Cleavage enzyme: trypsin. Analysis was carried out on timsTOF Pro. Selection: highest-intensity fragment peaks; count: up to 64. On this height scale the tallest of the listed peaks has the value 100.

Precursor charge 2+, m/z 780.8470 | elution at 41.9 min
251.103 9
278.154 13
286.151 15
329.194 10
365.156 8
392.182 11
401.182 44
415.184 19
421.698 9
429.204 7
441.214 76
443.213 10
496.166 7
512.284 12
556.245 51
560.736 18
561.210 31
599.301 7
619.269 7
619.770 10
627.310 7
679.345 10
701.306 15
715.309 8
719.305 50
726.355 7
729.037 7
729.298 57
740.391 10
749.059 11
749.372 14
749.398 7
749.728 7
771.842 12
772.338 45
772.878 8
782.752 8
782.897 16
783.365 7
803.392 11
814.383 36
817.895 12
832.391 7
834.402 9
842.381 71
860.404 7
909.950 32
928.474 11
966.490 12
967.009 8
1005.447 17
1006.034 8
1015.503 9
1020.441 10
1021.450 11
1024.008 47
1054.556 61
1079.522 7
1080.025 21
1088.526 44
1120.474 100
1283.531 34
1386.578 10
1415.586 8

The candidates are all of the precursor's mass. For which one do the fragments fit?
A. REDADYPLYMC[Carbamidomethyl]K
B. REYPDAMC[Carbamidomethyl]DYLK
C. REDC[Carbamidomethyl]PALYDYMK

Answer: C (REDC[Carbamidomethyl]PALYDYMK).

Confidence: confident
Identified fragments: [(278.154, "y2"), (441.214, "y3"), (556.245, "y4"), (719.305, "y5"), (832.391, "y6"), (286.151, "b2"), (401.182, "b3"), (561.210, "b4"), (729.298, "b6"), (365.156, "b6(2+)"), (842.381, "b7"), (421.698, "b7(2+)"), (1005.447, "b8"), (1120.474, "b9"), (560.736, "b9(2+)"), (1283.531, "b10"), (701.306, "y5-H2O"), (814.383, "y6-H2O"), (443.213, "y7-H2O(2+)"), (1386.578, "y11-H2O"), (771.842, "p-H2O(2+)"), (772.338, "p-NH3(2+)"), (392.182, "int. LYD")]